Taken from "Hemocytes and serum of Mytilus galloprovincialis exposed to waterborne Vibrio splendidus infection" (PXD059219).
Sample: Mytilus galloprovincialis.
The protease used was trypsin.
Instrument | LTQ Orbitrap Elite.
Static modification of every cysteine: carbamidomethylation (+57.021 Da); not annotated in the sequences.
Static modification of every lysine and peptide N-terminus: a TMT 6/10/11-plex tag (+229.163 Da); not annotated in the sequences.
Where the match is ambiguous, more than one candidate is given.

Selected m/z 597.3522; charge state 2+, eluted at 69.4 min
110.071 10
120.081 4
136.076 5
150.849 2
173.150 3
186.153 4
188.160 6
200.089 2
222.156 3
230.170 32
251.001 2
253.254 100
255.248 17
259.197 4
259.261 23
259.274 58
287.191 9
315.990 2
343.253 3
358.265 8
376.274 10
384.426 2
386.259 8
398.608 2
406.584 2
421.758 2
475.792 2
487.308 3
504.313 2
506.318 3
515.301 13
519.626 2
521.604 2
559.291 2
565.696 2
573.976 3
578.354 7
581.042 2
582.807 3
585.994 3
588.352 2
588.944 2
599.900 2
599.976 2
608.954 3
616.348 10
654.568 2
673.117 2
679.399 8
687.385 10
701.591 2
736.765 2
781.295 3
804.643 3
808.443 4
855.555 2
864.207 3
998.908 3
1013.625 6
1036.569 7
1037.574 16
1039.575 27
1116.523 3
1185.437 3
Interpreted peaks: y1 376.274, y3 578.354, y4 679.399, y5 808.443, b1 287.191, b2 386.259, b3 515.301, b4 616.348, b5 687.385, a1 259.197, a2 358.265, a3 487.308, a4 588.352, intact tag 230.170
Call: GVETAMK, 0.99
PTMs: only the fixed ones
Theoretical neutral mass: 1192.6891 Da
Cleavages seen: 6 of 6
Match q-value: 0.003